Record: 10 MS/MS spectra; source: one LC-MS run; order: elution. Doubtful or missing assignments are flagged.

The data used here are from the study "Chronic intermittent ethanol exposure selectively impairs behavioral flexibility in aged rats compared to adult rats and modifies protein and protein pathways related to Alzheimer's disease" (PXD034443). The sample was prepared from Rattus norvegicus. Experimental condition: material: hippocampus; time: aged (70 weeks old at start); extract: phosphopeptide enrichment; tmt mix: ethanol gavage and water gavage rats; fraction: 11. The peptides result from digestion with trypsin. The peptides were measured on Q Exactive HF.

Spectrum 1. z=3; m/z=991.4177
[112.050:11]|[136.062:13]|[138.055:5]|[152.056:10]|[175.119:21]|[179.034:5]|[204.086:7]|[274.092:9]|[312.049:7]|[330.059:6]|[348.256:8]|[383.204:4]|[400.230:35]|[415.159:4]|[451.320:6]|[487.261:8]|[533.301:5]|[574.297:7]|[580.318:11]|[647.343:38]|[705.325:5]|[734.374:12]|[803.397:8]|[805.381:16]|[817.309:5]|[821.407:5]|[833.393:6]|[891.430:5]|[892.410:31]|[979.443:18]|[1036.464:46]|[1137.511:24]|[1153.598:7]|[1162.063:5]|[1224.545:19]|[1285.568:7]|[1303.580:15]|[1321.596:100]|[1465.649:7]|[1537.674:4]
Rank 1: [+304.2071]-GGGGNSSS[+79.9663]SGSGSGSGSPSTGSSGSSSSPGAR
Estimated probability: 35%
Not ruled out: [+304.2071]-GGGGNSSSS[+79.9663]GSGSGSGSPSTGSSGSSSSPGAR (30%); [+304.2071]-GGGGNSSSSGS[+79.9663]GSGSGSPSTGSSGSSSSPGAR (10%); [+304.2071]-GGGGNSSSSGSGS[+79.9663]GSGSPSTGSSGSSSSPGAR (5%)
Localization is not certain.
Fragment annotation, assuming the first: {"175.12": "y1", "383.20": "y4-NH3", "400.23": "y4", "487.26": "y5", "533.30": "b4", "574.30": "y6", "647.34": "b5", "734.37": "b6", "803.40": "b7-H2O", "805.38": "y9", "821.41": "b7", "892.41": "y10", "979.44": "y11", "1036.46": "y12", "1137.51": "y13", "1224.55": "y14", "1303.58": "y15-H2O", "1321.60": "y15", "1465.65": "y17"}

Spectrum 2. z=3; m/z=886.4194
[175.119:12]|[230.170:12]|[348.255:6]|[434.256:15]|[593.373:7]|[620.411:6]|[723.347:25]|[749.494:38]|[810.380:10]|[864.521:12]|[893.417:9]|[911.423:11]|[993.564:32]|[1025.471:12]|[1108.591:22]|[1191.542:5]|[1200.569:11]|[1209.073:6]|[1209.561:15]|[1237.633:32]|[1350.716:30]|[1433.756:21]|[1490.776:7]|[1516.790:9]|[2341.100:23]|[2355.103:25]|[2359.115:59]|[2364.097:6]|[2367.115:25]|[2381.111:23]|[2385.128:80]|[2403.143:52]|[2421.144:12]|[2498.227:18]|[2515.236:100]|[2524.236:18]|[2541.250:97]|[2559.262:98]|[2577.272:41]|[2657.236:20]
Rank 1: [+304.2071]-ESSDSTNTT[+79.9663]IEDEDAK[+304.2071]AR
Estimated probability: 90%
Not ruled out: [+304.2071]-ESSDSTNT[+79.9663]TIEDEDAK[+304.2071]AR (10%)
Localization is not certain.
PTMs: a TMTpro tag on the N-terminus, phosphorylation on T9 and a TMTpro tag on K16
Calculated monoisotopic mass: 2656.2362 Da
Share of listed intensity explained: 30%
Fragment annotation, assuming the first: {"175.12": "y1", "434.26": "b1", "723.35": "b4", "749.49": "y4", "810.38": "b5", "864.52": "y5", "893.42": "b6-H2O", "911.42": "b6", "993.56": "y6", "1025.47": "b7", "1108.59": "y7", "1209.56": "b9-H3PO4", "1237.63": "y8", "1350.72": "y9", "1433.76": "y10-H3PO4", "2657.24": "precursor"}

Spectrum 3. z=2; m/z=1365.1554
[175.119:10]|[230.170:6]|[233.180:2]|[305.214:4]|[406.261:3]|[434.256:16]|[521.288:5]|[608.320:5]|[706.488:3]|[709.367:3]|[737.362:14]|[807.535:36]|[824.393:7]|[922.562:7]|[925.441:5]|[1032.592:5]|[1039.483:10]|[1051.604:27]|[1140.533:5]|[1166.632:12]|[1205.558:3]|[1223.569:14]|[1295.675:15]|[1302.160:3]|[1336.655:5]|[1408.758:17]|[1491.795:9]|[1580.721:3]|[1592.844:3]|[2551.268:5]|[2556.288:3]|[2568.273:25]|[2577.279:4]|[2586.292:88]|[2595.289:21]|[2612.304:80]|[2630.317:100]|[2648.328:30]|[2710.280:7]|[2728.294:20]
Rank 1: [+304.2071]-ESSESTNTT[+79.9663]IEDEDTK[+304.2071]VR
Estimated probability: 99%
Not ruled out: -
PTMs: a TMTpro tag on the N-terminus, phosphorylation on T9 and a TMTpro tag on K16
Calculated monoisotopic mass: 2728.2937 Da
Share of listed intensity explained: 37%
Fragment annotation: {"175.12": "y1", "305.21": "cleaved tag", "406.26": "a1", "434.26": "b1", "521.29": "b2", "608.32": "b3", "706.49": "y3", "709.37": "a4", "737.36": "b4", "807.54": "y4", "824.39": "b5", "922.56": "y5", "925.44": "b6", "1039.48": "b7", "1051.60": "y6", "1140.53": "b8", "1166.63": "y7", "1223.57": "b9-H3PO4", "1295.68": "y8", "1336.66": "b10-H3PO4", "1408.76": "y9", "1491.80": "y10-H3PO4", "1580.72": "b12-H3PO4", "1592.84": "y11-H3PO4"}

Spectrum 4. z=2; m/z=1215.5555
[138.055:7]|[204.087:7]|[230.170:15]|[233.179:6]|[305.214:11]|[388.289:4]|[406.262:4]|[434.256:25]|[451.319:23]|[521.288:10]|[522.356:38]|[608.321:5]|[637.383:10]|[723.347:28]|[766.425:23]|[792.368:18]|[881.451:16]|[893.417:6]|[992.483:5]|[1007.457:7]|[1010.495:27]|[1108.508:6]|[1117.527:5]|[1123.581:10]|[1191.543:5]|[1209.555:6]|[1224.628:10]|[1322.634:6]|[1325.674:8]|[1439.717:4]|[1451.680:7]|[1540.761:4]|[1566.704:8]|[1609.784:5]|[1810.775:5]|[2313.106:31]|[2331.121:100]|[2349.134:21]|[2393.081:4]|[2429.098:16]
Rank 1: [+304.2071]-ESSDS[+79.9663]TNTTIEDEDAK[+304.2071]
Estimated probability: 95%
Not ruled out: -
PTMs: a TMTpro tag on the N-terminus, phosphorylation on S5 and a TMTpro tag on K16
Calculated monoisotopic mass: 2429.0980 Da
Share of listed intensity explained: 60%
Fragment annotation: {"305.21": "cleaved tag", "406.26": "a1", "434.26": "b1", "451.32": "y1", "521.29": "b2", "522.36": "y2", "608.32": "b3", "637.38": "y3", "723.35": "b4", "766.43": "y4", "792.37": "b5-H3PO4", "881.45": "y5", "893.42": "b6-H3PO4", "992.48": "y6-H2O", "1007.46": "b7-H3PO4", "1010.50": "y6", "1108.51": "b8-H3PO4", "1123.58": "y7", "1209.56": "b9-H3PO4", "1224.63": "y8", "1322.63": "b10-H3PO4", "1325.67": "y9", "1439.72": "y10", "1451.68": "b11-H3PO4", "1540.76": "y11", "1566.70": "b12-H3PO4", "1609.78": "y12-H3PO4", "1810.78": "b14-H3PO4"}

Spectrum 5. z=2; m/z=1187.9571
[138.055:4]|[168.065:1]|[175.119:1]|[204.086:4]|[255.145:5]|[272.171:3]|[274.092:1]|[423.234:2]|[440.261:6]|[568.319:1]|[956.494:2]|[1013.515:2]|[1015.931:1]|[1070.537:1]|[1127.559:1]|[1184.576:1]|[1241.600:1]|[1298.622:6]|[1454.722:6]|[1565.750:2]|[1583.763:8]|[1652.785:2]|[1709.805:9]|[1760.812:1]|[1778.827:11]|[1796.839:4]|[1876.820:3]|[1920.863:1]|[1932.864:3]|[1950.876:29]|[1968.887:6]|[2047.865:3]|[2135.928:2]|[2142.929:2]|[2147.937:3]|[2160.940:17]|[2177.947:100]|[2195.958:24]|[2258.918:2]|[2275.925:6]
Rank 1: [+42.0106]-ADGDS[+79.9663]GS[+79.9663]ERGGGGGGPGSFQPAPR
Estimated probability: 99%
Not ruled out: -
PTMs: acetylation on the N-terminus, phosphorylation on S5 and phosphorylation on S7
Calculated monoisotopic mass: 2373.9013 Da
Share of listed intensity explained: 22%
Fragment annotation: {"175.12": "y1", "255.15": "y2-NH3", "272.17": "y2", "423.23": "y4-NH3", "440.26": "y4", "568.32": "y5", "956.49": "y9", "1013.52": "y10", "1070.54": "y11", "1127.56": "y12", "1184.58": "y13", "1241.60": "y14", "1298.62": "y15", "1454.72": "y16", "1565.75": "y17-H2O", "1583.76": "y17", "1652.79": "y18-H3PO4", "1709.81": "y19-H3PO4", "1876.82": "y20-H3PO4"}

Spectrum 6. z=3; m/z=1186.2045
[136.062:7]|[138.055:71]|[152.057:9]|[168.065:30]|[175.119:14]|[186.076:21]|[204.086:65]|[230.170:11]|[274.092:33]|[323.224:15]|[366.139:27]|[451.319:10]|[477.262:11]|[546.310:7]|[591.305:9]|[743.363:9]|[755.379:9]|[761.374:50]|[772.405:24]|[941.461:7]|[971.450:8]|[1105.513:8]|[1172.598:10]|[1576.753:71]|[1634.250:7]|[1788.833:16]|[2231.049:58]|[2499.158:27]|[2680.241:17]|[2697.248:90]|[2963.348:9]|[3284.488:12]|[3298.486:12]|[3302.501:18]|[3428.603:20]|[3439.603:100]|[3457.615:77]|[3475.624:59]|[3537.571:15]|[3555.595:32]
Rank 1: [+304.2071]-GDGGST[+79.9663]PTPGDSLQNPDTSSEALSEPESQRR
Estimated probability: 50%
Not ruled out: [+304.2071]-GDGGS[+79.9663]TPTPGDSLQNPDTSSEALSEPESQRR (25%); [+304.2071]-GDGGSTPT[+79.9663]PGDSLQNPDTSSEALSEPESQRR (10%)
Localization is not certain.
Fragment annotation, assuming the first: {"175.12": "y1", "477.26": "b2", "546.31": "y4", "591.31": "b4", "755.38": "y6-NH3", "761.37": "b6-H3PO4", "772.41": "y6", "971.45": "y8-NH3", "1172.60": "y10", "1576.75": "y14", "1788.83": "y16", "2231.05": "y20", "2680.24": "y25-H2O", "3284.49": "b30-H3PO4"}

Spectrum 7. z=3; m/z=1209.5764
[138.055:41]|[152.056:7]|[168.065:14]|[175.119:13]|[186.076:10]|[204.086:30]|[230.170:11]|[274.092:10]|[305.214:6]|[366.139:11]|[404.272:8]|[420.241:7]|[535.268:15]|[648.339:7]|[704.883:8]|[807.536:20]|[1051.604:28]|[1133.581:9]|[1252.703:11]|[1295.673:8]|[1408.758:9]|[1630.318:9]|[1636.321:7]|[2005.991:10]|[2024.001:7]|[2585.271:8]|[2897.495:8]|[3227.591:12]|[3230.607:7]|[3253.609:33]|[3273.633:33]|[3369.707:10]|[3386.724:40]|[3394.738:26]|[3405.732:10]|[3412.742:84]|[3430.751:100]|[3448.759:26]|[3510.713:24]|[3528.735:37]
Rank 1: [+304.2071]-NDGVK[+304.2071]ESS[+79.9663]ES[+79.9663]TNTTIEDEDTK[+304.2071]VR
Estimated probability: 15%
Not ruled out: [+304.2071]-NDGVK[+304.2071]ES[+79.9663]SES[+79.9663]TNTTIEDEDTK[+304.2071]VR (15%); [+304.2071]-NDGVK[+304.2071]ES[+79.9663]S[+79.9663]ESTNTTIEDEDTK[+304.2071]VR (10%); [+304.2071]-NDGVK[+304.2071]ESS[+79.9663]ESTNTT[+79.9663]IEDEDTK[+304.2071]VR (10%)
Localization is not certain.
Fragment annotation, assuming the first: {"175.12": "y1", "305.21": "cleaved tag", "404.27": "y4(2+)", "648.34": "y8(2+)", "704.88": "y9(2+)", "807.54": "y4", "1051.60": "y6", "1295.67": "y8", "1408.76": "y9", "2024.00": "y15-H3PO4"}

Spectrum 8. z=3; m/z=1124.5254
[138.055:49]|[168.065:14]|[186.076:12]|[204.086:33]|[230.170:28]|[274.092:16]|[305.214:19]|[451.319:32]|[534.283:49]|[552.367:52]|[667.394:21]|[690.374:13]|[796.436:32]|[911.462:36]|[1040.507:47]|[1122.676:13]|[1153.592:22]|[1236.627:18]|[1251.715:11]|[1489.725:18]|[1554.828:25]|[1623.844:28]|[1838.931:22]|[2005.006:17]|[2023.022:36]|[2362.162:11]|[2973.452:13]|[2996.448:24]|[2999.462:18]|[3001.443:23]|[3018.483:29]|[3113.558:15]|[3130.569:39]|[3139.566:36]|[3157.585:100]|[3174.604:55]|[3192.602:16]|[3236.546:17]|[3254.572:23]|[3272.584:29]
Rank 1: [+304.2071]-NDGVK[+304.2071]ESSES[+79.9663]TNTT[+79.9663]IEDEDTK[+304.2071]
Estimated probability: 55%
Not ruled out: [+304.2071]-NDGVK[+304.2071]ESSEST[+79.9663]NTT[+79.9663]IEDEDTK[+304.2071] (10%); [+304.2071]-NDGVK[+304.2071]ES[+79.9663]SESTNTT[+79.9663]IEDEDTK[+304.2071] (5%); [+304.2071]-NDGVK[+304.2071]ESS[+79.9663]ESTNTT[+79.9663]IEDEDTK[+304.2071] (5%)
Localization is not certain.
Fragment annotation, assuming the first: {"305.21": "cleaved tag", "451.32": "y1", "534.28": "b2", "552.37": "y2", "667.39": "y3", "690.37": "b4", "796.44": "y4", "911.46": "y5", "1040.51": "y6", "1122.68": "b5", "1153.59": "y7", "1236.63": "y8-H3PO4", "1251.72": "b6", "1554.83": "b9", "1623.84": "b10-H3PO4", "1838.93": "b12-H3PO4"}

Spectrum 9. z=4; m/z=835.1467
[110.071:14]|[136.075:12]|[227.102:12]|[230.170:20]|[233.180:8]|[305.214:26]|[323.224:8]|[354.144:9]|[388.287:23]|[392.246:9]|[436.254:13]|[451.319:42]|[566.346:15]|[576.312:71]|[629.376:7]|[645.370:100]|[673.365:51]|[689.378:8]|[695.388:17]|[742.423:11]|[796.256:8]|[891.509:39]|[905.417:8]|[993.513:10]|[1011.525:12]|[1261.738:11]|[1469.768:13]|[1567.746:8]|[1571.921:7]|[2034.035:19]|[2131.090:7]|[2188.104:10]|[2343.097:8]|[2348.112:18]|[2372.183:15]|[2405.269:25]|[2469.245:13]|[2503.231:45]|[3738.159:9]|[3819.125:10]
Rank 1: [+304.2071]-MAS[+79.9663]PPPSGPPSAAHTPFHQS[+79.9663]PVEDK[+304.2071]
Estimated probability: 98%
Not ruled out: -
PTMs: a TMTpro tag on the N-terminus, phosphorylation on S3, phosphorylation on S20 and a TMTpro tag on K25
Calculated monoisotopic mass: 3336.5537 Da
Share of listed intensity explained: 50%
Fragment annotation: {"110.07": "imm(H)", "305.21": "cleaved tag", "436.25": "b1", "451.32": "y1", "566.35": "y2", "576.31": "b3-H3PO4", "673.37": "b4-H3PO4", "695.39": "y3", "891.51": "y5", "1011.53": "b8-H3PO4", "1469.77": "y10-H3PO4", "1567.75": "y10", "2034.04": "y16-H3PO4", "2131.09": "y17-H3PO4", "2188.10": "y18-H3PO4", "2372.18": "y20-H3PO4", "2469.25": "y21-H3PO4"}

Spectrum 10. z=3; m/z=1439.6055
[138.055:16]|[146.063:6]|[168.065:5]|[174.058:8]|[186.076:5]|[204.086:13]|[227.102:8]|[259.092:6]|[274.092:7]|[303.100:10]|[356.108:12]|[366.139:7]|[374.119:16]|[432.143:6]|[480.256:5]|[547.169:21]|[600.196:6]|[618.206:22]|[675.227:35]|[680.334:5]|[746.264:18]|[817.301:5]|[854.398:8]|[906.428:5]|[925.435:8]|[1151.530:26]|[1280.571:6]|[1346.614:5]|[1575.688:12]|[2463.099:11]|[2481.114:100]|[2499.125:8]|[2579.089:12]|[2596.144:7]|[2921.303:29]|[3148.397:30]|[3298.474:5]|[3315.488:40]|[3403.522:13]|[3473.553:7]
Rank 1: [+42.0106]-MEEDAGAASPAPEPEVDPAREPEPEPES[+79.9663]EPEAGTSEAFSR
Estimated probability: 90%
Not ruled out: -
PTMs: acetylation on the N-terminus and phosphorylation on S28
Calculated monoisotopic mass: 4315.7900 Da
Share of listed intensity explained: 77%
Fragment annotation: {"146.06": "a1", "174.06": "b1", "227.10": "int. PE", "259.09": "int. EE", "303.10": "b2", "356.11": "int. EED-H2O", "374.12": "int. EED", "432.14": "b3", "480.26": "y4", "547.17": "b4", "600.20": "b5-H2O", "618.21": "b5", "675.23": "b6", "680.33": "int. PAREPE", "746.26": "b7", "817.30": "b8", "854.40": "y8", "925.44": "y9", "1151.53": "y11", "1280.57": "y12", "1575.69": "y15-H3PO4", "2481.11": "y23-H3PO4", "2579.09": "y23", "2596.14": "y24-H3PO4", "2921.30": "y27-H3PO4", "3315.49": "y31-H3PO4", "3473.55": "y33-H3PO4"}